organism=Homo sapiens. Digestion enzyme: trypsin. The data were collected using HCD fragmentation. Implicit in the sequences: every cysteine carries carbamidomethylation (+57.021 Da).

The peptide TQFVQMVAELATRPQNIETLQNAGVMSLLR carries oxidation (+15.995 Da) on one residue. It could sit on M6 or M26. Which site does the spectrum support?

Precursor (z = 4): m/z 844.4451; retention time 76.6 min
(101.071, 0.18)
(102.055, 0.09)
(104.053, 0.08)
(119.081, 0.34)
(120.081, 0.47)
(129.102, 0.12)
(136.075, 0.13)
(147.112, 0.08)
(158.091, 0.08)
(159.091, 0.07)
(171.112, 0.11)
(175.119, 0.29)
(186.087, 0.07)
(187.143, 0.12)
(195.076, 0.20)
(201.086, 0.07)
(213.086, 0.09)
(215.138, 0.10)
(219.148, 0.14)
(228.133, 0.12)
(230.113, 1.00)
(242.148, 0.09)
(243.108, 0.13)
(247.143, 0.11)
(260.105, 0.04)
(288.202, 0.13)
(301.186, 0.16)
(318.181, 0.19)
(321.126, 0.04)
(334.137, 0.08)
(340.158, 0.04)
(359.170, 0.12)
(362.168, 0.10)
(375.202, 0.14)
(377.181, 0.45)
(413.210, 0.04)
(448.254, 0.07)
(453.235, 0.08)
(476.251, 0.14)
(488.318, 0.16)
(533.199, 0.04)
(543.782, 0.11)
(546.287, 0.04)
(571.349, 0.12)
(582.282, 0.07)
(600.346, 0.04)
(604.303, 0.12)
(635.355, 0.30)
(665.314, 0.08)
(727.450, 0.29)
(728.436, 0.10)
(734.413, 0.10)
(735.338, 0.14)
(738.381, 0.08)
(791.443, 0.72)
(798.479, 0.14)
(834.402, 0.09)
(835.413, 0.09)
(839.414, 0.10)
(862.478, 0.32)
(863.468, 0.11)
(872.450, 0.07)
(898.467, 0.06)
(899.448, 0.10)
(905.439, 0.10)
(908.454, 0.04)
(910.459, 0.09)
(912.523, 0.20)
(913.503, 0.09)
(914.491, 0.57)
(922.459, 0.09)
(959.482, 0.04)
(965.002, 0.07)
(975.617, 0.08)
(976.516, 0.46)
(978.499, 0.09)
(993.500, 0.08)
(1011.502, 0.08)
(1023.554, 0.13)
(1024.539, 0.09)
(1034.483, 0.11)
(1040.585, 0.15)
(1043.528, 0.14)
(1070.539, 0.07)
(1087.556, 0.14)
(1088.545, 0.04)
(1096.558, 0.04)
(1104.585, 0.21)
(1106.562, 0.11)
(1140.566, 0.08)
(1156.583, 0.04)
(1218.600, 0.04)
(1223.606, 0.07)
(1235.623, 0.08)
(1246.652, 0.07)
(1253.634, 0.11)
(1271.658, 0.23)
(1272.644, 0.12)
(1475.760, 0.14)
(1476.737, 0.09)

M26 carries the modification: TQFVQMVAELATRPQNIETLQNAGVM[+15.9949]SLLR. ion(s): y7 at 791.443, y8 at 862.478 and y9 at 976.516 | fits: M26 | does not fit: M6.

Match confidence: 99%
Annotation: 175.119: y1 +R | 288.202: y2 +L | 488.318: y4 +SL | 635.355: y5 +M[+15.9949] | 318.181: y5^2 | 734.413: y6 +V | 791.443: y7 +G | 862.478: y8 +A | 976.516: y9 +N | 1104.585: y10 +Q | 230.113: b2 +TQ | 377.181: b3 +F | 476.251: b4 +V | 604.303: b5 +Q | 735.338: b6 +M | 834.402: b7 +V | 905.439: b8 +A | 1034.483: b9 +E | 1218.600: b11 +LA | 1475.760: b13 +TR | 738.381: b13^2 | 158.091: y1-17 | 798.479: y8-64 | 912.523: y9-64 | 959.482: y9-17 | 1040.585: y10-64 | 1087.556: y10-17 | 543.782: y10-18^2 | 213.086: b2-17 | 359.170: b3-18 | 899.448: b16-17^2 | 1070.539: b19-18^2 | 448.254: a4 | 171.112: int VA | 186.087: int NA | 187.143: int TL-28 | 201.086: int AE | 215.138: int TL | 219.148: int FV-28 | 228.133: int VQ | 242.148: int LQ | 243.108: int QN | 247.143: int FV | 260.105: int QM | 340.158: int PQN | 375.202: int QFV | 582.282: int PQNIE | 101.071: Q immonium | 102.055: E immonium | 104.053: M immonium | 120.081: F immonium | 835.413: b7 isotope